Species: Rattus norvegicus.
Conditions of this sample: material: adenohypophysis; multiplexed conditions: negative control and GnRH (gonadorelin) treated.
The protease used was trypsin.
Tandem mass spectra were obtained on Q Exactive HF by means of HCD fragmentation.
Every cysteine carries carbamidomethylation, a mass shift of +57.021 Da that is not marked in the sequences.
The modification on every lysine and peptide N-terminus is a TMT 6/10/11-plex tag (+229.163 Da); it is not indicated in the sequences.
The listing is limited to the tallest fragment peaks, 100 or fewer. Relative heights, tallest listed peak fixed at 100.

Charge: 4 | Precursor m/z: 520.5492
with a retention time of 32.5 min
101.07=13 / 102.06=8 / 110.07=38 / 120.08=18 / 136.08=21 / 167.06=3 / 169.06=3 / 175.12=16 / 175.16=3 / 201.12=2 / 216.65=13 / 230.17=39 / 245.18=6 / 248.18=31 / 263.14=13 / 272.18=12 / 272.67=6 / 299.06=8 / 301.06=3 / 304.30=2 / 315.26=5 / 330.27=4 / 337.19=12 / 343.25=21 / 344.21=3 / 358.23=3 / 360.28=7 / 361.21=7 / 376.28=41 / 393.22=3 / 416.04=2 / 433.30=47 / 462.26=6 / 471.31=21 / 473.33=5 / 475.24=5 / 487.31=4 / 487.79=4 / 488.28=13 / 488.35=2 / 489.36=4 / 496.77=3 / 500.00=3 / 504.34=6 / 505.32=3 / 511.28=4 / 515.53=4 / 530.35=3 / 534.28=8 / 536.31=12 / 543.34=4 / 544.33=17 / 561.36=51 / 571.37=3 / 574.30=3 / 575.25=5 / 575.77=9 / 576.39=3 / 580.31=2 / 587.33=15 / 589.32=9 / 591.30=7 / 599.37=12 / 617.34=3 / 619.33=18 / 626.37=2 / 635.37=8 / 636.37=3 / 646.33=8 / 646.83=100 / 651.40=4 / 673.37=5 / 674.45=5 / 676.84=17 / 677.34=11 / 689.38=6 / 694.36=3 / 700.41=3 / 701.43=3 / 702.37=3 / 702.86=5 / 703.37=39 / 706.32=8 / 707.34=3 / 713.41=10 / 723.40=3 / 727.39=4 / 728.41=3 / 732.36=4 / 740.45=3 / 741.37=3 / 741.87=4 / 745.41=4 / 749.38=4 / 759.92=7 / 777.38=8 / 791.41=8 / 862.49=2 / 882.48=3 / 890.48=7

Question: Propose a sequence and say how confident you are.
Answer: MTEDNKDLIQGK, probability 99%

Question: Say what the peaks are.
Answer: 101.07 [Imm-Q]; 102.06 [Imm-E]; 230.17 [cleaved tag]; 272.67 [y3-NH3^2]; 361.21 [b1]; 376.28 [y1]; 433.30 [y2]; 462.26 [b2]; 543.34 [y3-H2O]; 544.33 [y3-NH3]; 561.36 [y3]; 580.31 [b6-H2O^2]; 589.32 [b6^2]; 591.30 [b3]; 646.83 [b7^2]; 674.45 [y4]; 703.37 [b8^2]; 706.32 [b4]; 759.92 [b9^2]

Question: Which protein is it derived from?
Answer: Protein disulfide-isomerase A3 (Pdia3, P11598), residues 247 to 258.